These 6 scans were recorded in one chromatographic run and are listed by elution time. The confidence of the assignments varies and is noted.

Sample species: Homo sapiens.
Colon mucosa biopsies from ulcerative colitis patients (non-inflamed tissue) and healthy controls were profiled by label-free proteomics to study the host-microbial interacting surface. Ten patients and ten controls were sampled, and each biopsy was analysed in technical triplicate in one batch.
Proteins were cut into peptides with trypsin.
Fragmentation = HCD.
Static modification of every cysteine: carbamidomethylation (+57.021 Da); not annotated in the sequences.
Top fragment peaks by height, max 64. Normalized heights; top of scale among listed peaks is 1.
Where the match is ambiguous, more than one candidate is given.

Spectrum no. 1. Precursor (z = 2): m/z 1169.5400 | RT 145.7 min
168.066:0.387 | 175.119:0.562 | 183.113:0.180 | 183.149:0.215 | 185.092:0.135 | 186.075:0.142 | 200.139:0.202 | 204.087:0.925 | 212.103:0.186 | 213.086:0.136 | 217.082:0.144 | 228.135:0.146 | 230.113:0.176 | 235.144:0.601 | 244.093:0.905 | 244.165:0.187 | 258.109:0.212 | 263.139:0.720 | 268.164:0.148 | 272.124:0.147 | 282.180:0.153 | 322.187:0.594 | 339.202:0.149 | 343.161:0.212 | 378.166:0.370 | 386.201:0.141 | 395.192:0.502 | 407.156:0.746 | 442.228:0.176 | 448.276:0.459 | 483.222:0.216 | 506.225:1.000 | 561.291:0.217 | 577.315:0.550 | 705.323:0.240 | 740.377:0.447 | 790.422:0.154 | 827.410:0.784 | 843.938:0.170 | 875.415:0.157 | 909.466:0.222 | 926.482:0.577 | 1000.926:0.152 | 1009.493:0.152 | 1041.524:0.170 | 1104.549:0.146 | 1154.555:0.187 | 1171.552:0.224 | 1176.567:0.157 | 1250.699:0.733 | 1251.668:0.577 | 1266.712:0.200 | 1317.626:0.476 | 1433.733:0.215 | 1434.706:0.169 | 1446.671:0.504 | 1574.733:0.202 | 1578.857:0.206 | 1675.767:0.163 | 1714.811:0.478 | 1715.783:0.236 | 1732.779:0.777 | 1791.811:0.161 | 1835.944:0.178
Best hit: VYDQVGTQEFEDVSYESTLK isolated at M+1 (confidence 90%)
Theoretical neutral mass: 2336.0696 Da
Intensity explained: 56%
Source protein: Thimet oligopeptidase (THOP1, P52888)
Location: 47-66
Protein's organism: Homo sapiens
Order taken from the database: V1-Y2, F10-E11, S17-K20
Peaks accounted for: {"448.276": "y4", "577.315": "y5", "740.377": "y6", "827.410": "y7", "926.482": "y8", "1041.524": "y9", "1317.626": "y11", "1446.671": "y12", "1574.733": "y13", "1675.767": "y14", "1732.779": "y15", "263.139": "b2", "378.166": "b3", "506.225": "b4", "909.466": "y8-NH3", "1714.811": "y15-H2O", "1715.783": "y15-NH3", "235.144": "a2", "200.139": "internal-QV-CO", "212.103": "internal-TQ-H2O", "217.082": "internal-ES", "228.135": "internal-QV", "230.113": "internal-TQ", "244.093": "internal-DQ", "258.109": "internal-QE", "343.161": "internal-DQV", "386.201": "internal-QVGT", "407.156": "internal-YDQ"}

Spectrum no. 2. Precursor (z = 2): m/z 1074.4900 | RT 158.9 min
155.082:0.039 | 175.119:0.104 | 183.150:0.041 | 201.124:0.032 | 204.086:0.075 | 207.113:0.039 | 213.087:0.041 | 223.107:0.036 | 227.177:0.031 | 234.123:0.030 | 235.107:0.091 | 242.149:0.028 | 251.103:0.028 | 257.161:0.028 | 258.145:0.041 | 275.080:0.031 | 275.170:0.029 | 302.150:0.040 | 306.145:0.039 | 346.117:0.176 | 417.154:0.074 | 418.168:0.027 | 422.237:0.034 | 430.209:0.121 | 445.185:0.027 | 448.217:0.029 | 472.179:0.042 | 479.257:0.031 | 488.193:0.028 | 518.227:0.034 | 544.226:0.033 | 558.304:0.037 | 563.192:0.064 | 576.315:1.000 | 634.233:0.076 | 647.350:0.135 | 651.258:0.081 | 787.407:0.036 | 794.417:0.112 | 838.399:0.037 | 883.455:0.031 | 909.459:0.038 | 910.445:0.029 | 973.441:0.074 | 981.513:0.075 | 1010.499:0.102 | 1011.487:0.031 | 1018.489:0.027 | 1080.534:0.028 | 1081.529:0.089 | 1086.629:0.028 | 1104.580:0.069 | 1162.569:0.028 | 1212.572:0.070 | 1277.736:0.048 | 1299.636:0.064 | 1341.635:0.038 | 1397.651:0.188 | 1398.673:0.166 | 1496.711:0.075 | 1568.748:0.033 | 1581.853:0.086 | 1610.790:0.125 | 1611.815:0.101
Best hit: YAACNAVGQMATDFAPGFQK isolated at M+1 (confidence 90%)
Theoretical neutral mass: 2145.9612 Da
Intensity explained: 61%
Source protein: Importin-5 (IPO5, O00410)
Location: 417-436
Protein's organism: Homo sapiens
Order taken from the database: Y1-A2, C4-A6, G8-Q9, Q19-K20
Peaks accounted for: {"275.170": "y2", "422.237": "y3", "479.257": "y4", "576.315": "y5", "647.350": "y6", "794.417": "y7", "909.459": "y8", "1010.499": "y9", "1081.529": "y10", "1212.572": "y11", "1397.651": "y13", "1496.711": "y14", "235.107": "b2", "306.145": "b3", "651.258": "b6", "257.161": "y2-H2O", "258.145": "y2-NH3", "563.192": "b5-NH3", "634.233": "b6-NH3", "207.113": "a2", "155.082": "internal-PG", "275.080": "internal-CN", "302.150": "internal-PGF", "346.117": "internal-ACN", "417.154": "internal-AACN", "430.209": "internal-PGFQ", "445.185": "internal-CNAV"}

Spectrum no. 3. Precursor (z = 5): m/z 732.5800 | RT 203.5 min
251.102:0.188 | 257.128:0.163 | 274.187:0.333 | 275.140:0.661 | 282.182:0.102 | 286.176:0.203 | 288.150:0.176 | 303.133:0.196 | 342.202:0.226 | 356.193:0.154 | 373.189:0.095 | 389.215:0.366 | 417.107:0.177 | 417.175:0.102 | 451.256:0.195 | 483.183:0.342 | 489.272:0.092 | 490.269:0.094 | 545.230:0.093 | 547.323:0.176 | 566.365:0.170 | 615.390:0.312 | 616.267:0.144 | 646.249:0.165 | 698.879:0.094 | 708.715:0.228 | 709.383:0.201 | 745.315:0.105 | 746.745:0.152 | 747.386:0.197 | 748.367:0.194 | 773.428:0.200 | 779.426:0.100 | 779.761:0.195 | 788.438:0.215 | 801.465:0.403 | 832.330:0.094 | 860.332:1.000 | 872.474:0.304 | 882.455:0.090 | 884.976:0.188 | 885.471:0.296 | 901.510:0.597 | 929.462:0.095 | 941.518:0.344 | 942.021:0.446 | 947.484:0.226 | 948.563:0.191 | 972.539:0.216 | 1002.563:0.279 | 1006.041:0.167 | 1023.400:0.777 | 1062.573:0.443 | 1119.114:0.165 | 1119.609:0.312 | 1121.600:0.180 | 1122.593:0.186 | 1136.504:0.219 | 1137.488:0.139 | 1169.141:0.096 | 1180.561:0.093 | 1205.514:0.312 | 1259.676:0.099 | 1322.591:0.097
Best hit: RMPCAEDYLSVVLNQLCVLHEKTPVSDRVTK isolated at M+1 (confidence 85%); or something else (confidence 15%)
Theoretical neutral mass: 3656.8477 Da
Intensity explained: 50%
Source protein: Albumin (ALB, P02768)
Location: 469-499
Protein's organism: Homo sapiens
Order taken from the database: R1-M2, P3-C4, S10-V11, N14-Q15, C17-L19, E21-K22, P24-K31
Peaks accounted for: {"901.510": "y8", "451.256": "y8++", "1002.563": "y9", "1259.676": "y11", "698.879": "y12++", "884.976": "y15++", "941.518": "y16++", "1062.573": "y18++", "708.715": "y18+++", "1119.114": "y19++", "779.426": "y20+++", "288.150": "b2", "545.230": "b4", "616.267": "b5", "745.315": "b6", "860.332": "b7", "1023.400": "b8", "1136.504": "b9", "1322.591": "b11", "1205.514": "b10-H2O", "286.176": "internal-SVV", "356.193": "internal-LNQ", "373.189": "internal-LCV", "779.761": "y20+++ M+1", "885.471": "y15++ M+1", "942.021": "y16++ M+1", "1119.609": "y19++ M+1"}

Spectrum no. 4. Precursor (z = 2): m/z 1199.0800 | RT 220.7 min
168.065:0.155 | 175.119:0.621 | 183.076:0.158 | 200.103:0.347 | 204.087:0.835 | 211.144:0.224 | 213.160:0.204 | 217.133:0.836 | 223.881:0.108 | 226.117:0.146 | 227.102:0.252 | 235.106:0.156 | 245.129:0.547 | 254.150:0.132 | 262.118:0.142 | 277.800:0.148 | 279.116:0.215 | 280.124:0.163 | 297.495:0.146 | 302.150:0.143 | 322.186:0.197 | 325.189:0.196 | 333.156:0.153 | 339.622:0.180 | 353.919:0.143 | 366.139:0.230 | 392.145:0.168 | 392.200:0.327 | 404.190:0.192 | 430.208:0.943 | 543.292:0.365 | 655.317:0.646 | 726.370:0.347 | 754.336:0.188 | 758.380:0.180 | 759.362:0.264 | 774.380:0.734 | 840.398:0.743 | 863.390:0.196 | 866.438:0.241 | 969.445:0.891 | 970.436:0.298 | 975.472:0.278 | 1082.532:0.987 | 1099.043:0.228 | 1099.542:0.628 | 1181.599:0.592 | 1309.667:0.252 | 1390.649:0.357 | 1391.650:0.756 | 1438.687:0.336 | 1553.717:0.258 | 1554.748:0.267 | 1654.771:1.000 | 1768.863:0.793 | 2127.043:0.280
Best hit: AQPFGQLTDEQVIENAGEFFR isolated at M+1 (confidence 90%)
Theoretical neutral mass: 2395.1444 Da
Intensity explained: 48%
Source protein: Epithelial discoidin domain-containing receptor 1 (DDR1, Q08345)
Location: 842-862
Protein's organism: Homo sapiens
Order taken from the database: A1-Q2, P3-L7, G17-F19
Peaks accounted for: {"175.119": "y1", "322.186": "y2", "655.317": "y5", "726.370": "y6", "840.398": "y7", "969.445": "y8", "1082.532": "y9", "1181.599": "y10", "1309.667": "y11", "1438.687": "y12", "1553.717": "y13", "1654.771": "y14", "1099.043": "y19++", "200.103": "b2", "183.076": "b2-NH3", "302.150": "internal-PFG", "333.156": "internal-FGQ", "430.208": "internal-QPFG", "543.292": "internal-PFGQL", "1099.542": "y19++ M+1"}

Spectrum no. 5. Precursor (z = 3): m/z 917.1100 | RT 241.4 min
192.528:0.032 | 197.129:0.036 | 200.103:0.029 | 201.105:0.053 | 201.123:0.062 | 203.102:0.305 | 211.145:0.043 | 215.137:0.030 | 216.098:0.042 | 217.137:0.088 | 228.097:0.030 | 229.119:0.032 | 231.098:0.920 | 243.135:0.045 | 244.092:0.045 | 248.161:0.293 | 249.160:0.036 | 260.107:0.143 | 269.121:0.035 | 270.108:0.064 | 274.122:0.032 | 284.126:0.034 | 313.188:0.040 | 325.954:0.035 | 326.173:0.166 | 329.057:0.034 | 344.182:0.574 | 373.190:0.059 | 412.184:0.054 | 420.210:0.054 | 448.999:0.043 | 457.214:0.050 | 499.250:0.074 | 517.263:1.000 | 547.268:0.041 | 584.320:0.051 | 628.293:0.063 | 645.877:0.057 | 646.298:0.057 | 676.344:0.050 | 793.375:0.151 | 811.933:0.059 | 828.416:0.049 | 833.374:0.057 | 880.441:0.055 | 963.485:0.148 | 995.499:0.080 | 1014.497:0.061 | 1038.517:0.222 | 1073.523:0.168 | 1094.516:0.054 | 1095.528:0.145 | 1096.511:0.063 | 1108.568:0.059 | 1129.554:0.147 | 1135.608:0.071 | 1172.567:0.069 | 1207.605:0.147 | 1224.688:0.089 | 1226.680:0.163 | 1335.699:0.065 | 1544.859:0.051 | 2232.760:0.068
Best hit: TELMQASLDQSVTHLMGLFEPGDTK isolated at M+1 (confidence 55%); or TELMQ[Deamidated]ASLDQSVTHLMGLFEPGDTK (confidence 30%)
Source protein: Intestinal-type alkaline phosphatase (ALPI, P09923)
Location: 270-294
Protein's organism: Homo sapiens
Peaks accounted for, assuming the first: {"248.161": "y2", "420.210": "y4", "517.263": "y5", "646.298": "y6", "793.375": "y7", "963.485": "y9", "1094.516": "y10", "1207.605": "y11", "880.441": "y16++", "1073.523": "y20++", "231.098": "b2", "344.182": "b3", "499.250": "y5-H2O", "628.293": "y6-H2O", "326.173": "b3-H2O", "457.214": "b4-H2O", "203.102": "a2", "200.103": "internal-QA", "201.123": "internal-SL", "215.137": "internal-EL-CO", "216.098": "internal-QS", "229.119": "internal-LD", "243.135": "internal-EL", "244.092": "internal-DQ", "260.107": "internal-MQ", "270.108": "internal-PGD", "284.126": "internal-EPG", "373.190": "internal-LMQ", "1095.528": "y10 M+1"}

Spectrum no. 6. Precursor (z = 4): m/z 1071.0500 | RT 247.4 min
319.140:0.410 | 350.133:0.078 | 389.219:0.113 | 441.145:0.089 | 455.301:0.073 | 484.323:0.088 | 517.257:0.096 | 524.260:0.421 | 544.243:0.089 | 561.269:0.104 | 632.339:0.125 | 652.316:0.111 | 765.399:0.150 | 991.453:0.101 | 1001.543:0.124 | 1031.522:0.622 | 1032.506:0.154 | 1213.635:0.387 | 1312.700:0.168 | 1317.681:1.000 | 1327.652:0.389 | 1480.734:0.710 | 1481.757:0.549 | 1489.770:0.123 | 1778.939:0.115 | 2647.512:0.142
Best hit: RALEAFDLDPAQWGVNVQPYSGSPANLAVYTALLQPHDR isolated at M+1 (confidence 55%); or something else (confidence 45%)
Peaks accounted for: {"524.260": "y4", "652.316": "y5", "765.399": "y6", "1213.635": "y10", "1312.700": "y11", "1778.939": "y16", "1031.522": "b9", "1327.652": "b12"}